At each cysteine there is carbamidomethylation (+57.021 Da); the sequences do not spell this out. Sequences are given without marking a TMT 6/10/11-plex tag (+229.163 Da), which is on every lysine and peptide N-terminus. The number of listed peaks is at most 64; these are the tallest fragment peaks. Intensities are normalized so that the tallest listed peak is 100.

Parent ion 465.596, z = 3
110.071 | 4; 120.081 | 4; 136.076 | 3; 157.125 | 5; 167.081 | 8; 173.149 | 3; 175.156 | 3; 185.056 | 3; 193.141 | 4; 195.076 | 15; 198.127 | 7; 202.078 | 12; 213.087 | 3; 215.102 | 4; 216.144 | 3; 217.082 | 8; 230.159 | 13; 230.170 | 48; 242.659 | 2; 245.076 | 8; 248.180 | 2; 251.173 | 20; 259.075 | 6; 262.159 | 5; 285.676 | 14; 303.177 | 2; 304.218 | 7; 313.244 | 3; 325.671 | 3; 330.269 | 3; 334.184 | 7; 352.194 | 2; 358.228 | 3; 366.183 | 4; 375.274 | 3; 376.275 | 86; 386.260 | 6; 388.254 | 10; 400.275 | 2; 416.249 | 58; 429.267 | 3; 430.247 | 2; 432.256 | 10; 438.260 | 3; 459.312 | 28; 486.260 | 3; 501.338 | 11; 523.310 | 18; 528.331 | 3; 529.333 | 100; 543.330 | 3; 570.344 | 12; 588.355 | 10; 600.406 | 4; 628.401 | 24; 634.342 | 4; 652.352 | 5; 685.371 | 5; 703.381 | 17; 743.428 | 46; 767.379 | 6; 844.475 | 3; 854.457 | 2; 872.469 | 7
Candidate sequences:
1. WIVDEM(ox)K [65%]
2. WLVDEM(ox)K [35%]
The I/L forms fit the peaks equally well.
Fragment annotation for the first candidate:
| m/z | ion |
|---|---|
| 529.33 | b2 |
| 376.28 | y1 |
| 416.25 | b1 |
| 230.17 | intact tag |
| 743.43 | b4 |
| 459.31 | y2-CH4SO |
| 628.40 | b3 |
| 523.31 | y2 |
| 703.38 | y4-CH4SO |
| 230.16 | y2-CH4SO++ |
| 501.34 | a2 |
| 388.25 | a1 |
| 588.36 | y3-CH4SO |
| 217.08 | internal DE-CO |
| 245.08 | internal DE |
| 872.47 | b5 |
| 767.38 | y4 |
| 262.16 | y2++ |
| 652.35 | y3 |
| 634.34 | y3-H2O |
| 600.41 | a3 |
| 215.10 | internal VD |
| 844.48 | a5 |
| 854.46 | b5-H2O |

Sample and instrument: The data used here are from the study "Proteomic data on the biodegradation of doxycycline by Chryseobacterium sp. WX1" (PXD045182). Source organism: Chryseobacterium sp. P567. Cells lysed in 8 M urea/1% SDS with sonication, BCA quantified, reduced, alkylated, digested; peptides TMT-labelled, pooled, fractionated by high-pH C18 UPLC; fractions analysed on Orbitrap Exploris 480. Recorded for this sample: strain: WX1; material: cells; time: 24 h; medium: doxycycline degradation medium. Digest: trypsin. The peptide ions were fragmented by HCD; the mass spectrometer was Orbitrap Exploris 480.